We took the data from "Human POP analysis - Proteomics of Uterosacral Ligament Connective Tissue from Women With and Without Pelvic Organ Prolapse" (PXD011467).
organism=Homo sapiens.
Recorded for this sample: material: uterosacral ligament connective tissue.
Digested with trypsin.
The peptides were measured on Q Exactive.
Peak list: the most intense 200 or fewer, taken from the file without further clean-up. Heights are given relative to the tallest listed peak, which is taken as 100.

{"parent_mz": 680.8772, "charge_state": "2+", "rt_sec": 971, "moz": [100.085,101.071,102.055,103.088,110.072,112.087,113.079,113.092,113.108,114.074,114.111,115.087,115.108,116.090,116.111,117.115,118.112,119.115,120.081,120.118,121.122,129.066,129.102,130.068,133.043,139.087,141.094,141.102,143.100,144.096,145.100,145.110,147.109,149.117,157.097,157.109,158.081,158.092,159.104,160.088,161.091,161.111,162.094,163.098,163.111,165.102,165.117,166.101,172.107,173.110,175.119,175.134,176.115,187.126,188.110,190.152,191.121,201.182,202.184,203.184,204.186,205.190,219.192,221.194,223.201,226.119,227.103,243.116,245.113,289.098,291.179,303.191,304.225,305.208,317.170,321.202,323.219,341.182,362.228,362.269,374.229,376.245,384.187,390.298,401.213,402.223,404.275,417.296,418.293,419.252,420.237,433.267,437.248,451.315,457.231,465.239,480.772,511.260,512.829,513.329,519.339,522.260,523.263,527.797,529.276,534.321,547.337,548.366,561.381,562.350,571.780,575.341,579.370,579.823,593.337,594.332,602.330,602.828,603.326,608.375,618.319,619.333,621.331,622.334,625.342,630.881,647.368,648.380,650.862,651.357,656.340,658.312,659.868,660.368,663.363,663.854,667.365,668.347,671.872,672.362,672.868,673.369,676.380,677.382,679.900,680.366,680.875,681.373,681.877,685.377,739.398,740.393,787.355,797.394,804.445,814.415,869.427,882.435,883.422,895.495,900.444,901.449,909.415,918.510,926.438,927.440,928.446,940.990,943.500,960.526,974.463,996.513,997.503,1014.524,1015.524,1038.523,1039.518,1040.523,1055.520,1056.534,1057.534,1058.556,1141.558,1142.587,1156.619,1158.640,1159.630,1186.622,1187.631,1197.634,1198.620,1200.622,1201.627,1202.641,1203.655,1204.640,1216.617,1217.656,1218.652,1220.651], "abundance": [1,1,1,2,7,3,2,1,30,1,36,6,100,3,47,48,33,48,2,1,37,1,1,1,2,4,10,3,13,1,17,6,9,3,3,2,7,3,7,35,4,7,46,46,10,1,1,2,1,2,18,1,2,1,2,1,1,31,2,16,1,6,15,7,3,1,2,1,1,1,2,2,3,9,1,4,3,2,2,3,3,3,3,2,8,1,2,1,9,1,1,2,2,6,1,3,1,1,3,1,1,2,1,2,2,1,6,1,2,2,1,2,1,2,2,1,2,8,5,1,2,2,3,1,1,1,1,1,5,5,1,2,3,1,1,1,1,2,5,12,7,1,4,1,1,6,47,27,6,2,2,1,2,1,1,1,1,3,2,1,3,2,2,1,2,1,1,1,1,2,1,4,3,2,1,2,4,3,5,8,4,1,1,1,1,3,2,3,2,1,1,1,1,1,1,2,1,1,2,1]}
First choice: (+304.21)-LEEQRPER
ID confidence: high
Also possible: none
Modifications: an iTRAQ 8-plex tag on the N-terminus
Calculated mass: 1359.7413 Da
Mass error: -1.1 ppm
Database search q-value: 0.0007
Order not fixed by the main ion series: P6-E7
What each peak is: 115.108: tag reporter; 117.115: tag reporter; 119.115: tag reporter; 116.111: tag reporter; 680.875: precursor 2+; 121.122: tag reporter; 114.111: tag reporter; 118.112: tag reporter; 113.108: tag reporter; 681.373: precursor 2+ isotope; 175.119: y1; 672.362: precursor-NH3 2+; 418.293: b1; 401.213: y3; 672.868: precursor-NH3 2+ isotope; 547.337: b2; 681.877: precursor 2+ 2nd isotope; 671.872: precursor-H2O 2+; 676.380: b3; 384.187: y3-NH3; 1158.640: a7; 112.087: imm. R-NH3; 1186.622: b7; 158.092: y1-NH3; 157.109: y1-H2O; 685.377: y5; 668.347: y5-NH3; 1187.631: b7 isotope; 926.438: y7-NH3; 960.526: b5; 390.298: a1; 804.445: b4; 101.071: imm. Q; 943.500: b5-NH3; 797.394: y6-NH3; 120.118: tag reporter; 519.339: a2; 677.382: b3 isotope; 667.365: y5-H2O; 814.415: y6; 928.446: y7-NH3 2nd isotope; 102.055: imm. E; 480.772: b5 2+; 673.369: precursor-NH3 2+ 2nd isotope; 648.380: a3; 927.440: y7-NH3 isotope